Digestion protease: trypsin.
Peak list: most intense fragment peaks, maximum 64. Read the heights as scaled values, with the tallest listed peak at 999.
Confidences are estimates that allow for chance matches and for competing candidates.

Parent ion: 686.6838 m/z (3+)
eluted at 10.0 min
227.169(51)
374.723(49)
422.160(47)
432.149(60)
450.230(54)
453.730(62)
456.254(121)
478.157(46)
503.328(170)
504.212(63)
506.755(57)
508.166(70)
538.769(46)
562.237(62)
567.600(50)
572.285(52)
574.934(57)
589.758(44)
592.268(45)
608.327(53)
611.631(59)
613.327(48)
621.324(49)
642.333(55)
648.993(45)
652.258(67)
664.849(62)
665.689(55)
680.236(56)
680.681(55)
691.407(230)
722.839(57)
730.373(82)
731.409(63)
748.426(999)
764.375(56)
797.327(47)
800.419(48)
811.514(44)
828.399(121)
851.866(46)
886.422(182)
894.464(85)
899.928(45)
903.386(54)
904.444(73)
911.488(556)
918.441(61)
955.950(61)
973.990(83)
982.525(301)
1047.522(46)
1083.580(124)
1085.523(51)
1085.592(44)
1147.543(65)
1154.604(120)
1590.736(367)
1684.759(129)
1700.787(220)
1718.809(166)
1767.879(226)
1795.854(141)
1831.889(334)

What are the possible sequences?
LLLQM(ox)DSSATAYGSTLSKR
Estimated confidence: 99%

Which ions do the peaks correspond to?
y7²⁺ at 374.72, y8²⁺ at 456.25, int. QM(ox)DS at 478.16, y4 at 503.33, int. LQM(ox)D at 504.21, y12²⁺ at 621.32, y18³⁺ at 648.99, y13²⁺ at 664.85, prec-H2O³⁺ at 680.68, y6 at 691.41, b6 at 730.37, y7-NH3 at 731.41, y7 at 748.43, b8-H2O at 886.42, y8-NH3 at 894.46, b8 at 904.44, y8 at 911.49, y9 at 982.53, y10 at 1083.58, y11 at 1154.60, y15 at 1590.74, y16-H2O at 1700.79, y16 at 1718.81, y17-CH4SO at 1767.88, y17 at 1831.89